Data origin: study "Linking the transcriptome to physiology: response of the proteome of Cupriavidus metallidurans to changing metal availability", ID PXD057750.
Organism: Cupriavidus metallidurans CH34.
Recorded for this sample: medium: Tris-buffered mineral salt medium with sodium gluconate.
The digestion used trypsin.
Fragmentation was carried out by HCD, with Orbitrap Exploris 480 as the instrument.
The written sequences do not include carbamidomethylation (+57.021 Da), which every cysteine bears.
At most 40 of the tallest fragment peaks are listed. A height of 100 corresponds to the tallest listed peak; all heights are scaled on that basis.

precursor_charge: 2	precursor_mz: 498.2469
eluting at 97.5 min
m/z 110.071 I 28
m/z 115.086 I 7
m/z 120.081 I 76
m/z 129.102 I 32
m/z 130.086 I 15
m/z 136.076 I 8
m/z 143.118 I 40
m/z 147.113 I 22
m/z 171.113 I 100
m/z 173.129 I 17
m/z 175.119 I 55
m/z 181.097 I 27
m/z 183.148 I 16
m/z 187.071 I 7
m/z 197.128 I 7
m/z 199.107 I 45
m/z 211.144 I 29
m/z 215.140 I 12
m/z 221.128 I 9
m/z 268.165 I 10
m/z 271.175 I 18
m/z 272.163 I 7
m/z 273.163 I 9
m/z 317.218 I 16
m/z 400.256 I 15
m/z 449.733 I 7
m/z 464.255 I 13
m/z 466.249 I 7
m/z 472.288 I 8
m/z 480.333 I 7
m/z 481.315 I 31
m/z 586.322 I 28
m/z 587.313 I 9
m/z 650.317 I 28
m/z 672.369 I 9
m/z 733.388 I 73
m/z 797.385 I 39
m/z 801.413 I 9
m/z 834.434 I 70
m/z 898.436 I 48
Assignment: PTFGEM[Oxidation]GLK
Estimated confidence: 99%
Alternative assignments: nothing close
PTMs: oxidation on M6; Precursor mass error: -0.1 ppm; Intensity explained: 65%; Cleavages seen: 6 of 8; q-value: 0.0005; Protein: Extra-cytoplasmic Solute Receptor protein (bug, Q1LR19); Protein positions: 238-246; Neutral mass: 994.479 Da; Specificity: one end was not made by the enzyme; Order not shown by the fragments: G4-E5, G7-L8
Explained peaks: F immonium = 120.081; y1-H2O = 129.102; y1-NH3 = 130.086; y1 = 147.113; a2 = 171.113; b2-H2O = 181.097; GE internal = 187.071; b2 = 199.107; y3 = 317.218; y4-CH4SO = 400.256; y4 = 464.255; p-CH4SO++ = 466.249; y6-CH4SO = 586.322; y6 = 650.317; y7-CH4SO = 733.388; y7 = 797.385; y8-CH4SO = 834.434; y8 = 898.436